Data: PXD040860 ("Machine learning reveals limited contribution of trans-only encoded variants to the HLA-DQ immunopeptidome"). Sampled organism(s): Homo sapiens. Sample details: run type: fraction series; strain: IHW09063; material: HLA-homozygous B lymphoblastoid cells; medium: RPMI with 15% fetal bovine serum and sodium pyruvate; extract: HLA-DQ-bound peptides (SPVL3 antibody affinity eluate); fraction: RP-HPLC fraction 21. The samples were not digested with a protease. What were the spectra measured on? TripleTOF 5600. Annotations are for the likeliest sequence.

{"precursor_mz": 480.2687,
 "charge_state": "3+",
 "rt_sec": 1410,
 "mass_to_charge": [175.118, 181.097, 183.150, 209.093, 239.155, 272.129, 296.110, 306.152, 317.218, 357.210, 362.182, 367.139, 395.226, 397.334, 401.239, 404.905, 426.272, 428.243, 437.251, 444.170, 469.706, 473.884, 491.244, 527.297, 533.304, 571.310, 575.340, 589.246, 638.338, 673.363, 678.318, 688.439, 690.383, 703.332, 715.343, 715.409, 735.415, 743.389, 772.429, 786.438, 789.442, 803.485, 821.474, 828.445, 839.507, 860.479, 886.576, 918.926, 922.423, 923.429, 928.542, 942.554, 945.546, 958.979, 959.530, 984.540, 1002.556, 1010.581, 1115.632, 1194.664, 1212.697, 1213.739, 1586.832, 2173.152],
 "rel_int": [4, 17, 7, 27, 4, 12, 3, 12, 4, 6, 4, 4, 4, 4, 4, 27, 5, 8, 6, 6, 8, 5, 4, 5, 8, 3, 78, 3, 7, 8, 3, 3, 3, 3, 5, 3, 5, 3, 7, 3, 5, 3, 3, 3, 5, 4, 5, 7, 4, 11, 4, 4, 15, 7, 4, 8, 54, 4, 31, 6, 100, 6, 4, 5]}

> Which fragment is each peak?
175.118 (y1) | 575.340 (y4) | 690.383 (y5) | 789.442 (y6) | 395.226 (y6(2+)) | 945.546 (y8) | 1002.556 (y9) | 1115.632 (y10) | 1212.697 (y11) | 404.905 (y11(3+)) | 437.251 (b4) | 673.363 (y5-NH3) | 772.429 (y6-NH3) | 928.542 (y8-NH3) | 984.540 (y9-H2O) | 1194.664 (y11-H2O) | 209.093 (b2-H2O) | 306.152 (b3-H2O) | 401.239 (internal MRL)

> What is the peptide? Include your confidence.
EPPLGGVVDMRLR
Estimated confidence: very strong, 99%